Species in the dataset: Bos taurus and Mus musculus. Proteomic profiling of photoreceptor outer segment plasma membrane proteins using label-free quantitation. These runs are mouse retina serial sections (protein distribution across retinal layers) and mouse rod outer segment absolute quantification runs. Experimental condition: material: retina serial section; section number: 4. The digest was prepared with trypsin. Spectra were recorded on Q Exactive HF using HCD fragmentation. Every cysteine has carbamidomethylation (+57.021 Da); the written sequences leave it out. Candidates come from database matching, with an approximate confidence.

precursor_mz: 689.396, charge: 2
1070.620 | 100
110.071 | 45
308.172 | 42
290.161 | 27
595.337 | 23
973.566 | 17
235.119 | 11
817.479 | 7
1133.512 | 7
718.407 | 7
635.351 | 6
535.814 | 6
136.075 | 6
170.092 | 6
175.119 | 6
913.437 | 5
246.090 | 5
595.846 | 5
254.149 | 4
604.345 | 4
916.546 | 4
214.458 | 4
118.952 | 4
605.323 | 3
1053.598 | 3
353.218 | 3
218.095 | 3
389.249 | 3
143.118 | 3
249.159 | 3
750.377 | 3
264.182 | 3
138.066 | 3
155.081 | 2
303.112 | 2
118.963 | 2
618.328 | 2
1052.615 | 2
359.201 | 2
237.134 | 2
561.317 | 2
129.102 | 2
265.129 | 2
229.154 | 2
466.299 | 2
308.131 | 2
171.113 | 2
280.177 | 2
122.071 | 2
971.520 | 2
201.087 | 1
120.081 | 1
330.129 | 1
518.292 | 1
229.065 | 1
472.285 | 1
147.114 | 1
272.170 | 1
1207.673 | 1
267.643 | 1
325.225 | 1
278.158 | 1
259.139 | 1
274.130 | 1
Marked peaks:
* 1070.620 = y10
* 110.071 = Imm-H
* 308.172 = b3
* 290.161 = b3-18
* 595.337 = y11-18^2
* 973.566 = y9
* 235.119 = internal HP
* 817.479 = y7
* 718.407 = y6
* 535.814 = y10^2
* 175.119 = y1
* 254.149 = internal PGV
* 604.345 = y11^2
* 916.546 = y8
* 605.323 = y5
* 1053.598 = y10-17
* 353.218 = internal PGVV
* 389.249 = y3
* 143.118 = a2
* 155.081 = internal PG
* 1052.615 = y10-18
* 237.134 = internal VH
* 561.317 = b6
* 466.299 = internal PGVVL
* 171.113 = b2
* 280.177 = a3
* 971.520 = b10-18
* 518.292 = y4
* 1207.673 = y11
* 259.139 = y2-17
First choice: AVHPGVVLSEITR (99%)
PTMs: none
Taxon: Mus musculus
Cleavage: one end was not made by the enzyme